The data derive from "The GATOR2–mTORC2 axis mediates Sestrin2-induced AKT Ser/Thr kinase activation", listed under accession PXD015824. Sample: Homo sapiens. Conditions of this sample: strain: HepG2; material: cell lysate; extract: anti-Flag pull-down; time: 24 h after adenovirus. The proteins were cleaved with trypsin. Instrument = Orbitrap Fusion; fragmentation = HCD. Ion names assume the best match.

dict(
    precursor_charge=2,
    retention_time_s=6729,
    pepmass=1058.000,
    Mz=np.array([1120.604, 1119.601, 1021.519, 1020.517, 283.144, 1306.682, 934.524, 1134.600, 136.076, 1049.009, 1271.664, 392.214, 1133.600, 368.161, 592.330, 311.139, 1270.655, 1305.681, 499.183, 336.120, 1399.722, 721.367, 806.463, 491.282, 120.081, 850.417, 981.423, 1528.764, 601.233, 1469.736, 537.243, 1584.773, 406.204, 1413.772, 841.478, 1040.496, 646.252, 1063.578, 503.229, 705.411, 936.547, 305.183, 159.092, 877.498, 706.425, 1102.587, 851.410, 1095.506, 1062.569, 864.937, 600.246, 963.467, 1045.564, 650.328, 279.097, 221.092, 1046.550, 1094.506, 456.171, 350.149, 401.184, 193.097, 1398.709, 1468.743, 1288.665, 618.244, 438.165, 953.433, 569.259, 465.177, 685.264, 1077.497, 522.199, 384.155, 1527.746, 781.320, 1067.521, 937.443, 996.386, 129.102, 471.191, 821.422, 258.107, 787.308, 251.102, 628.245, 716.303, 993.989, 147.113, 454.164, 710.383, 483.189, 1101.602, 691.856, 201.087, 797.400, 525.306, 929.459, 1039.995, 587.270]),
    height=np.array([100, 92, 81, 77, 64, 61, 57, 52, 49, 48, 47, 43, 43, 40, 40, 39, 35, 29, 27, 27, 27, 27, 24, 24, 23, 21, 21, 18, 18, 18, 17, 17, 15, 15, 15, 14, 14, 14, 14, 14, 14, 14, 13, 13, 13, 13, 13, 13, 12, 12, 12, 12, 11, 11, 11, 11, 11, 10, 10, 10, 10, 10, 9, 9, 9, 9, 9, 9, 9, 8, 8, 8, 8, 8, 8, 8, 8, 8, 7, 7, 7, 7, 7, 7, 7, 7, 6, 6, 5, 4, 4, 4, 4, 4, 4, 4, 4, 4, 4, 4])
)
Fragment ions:
406.204 y4
537.243 y5
650.328 y6
721.367 y7
850.417 y8
1020.517 y10
1133.600 y11
1270.655 y12
1399.722 y13
1528.764 y14
821.422 y15^2+
864.937 y16^2+
929.459 y17^2+
258.107 b3
587.270 b6
716.303 b7
1095.506 b10
456.171 b5-H2O
569.259 b6-H2O
1077.497 b10-H2O
1049.009 precursor-H2O^2+
1021.519 y10 13C
1134.600 y11 13C
1271.664 y12 13C
Putative peptide: EGAESLEQ[Deamidated]HLGLEALMSSGR (fairly high, 95%)
PTMs: deamidation on Q8
Share of listed intensity explained: 31%
Bonds covered: 13 of 19
From protein: Sestrin-2 (SESN2, P58004)
Measured neutral mass: 2113.985 Da
Order taken from the database: E1-A3, G11-L12, S17-R20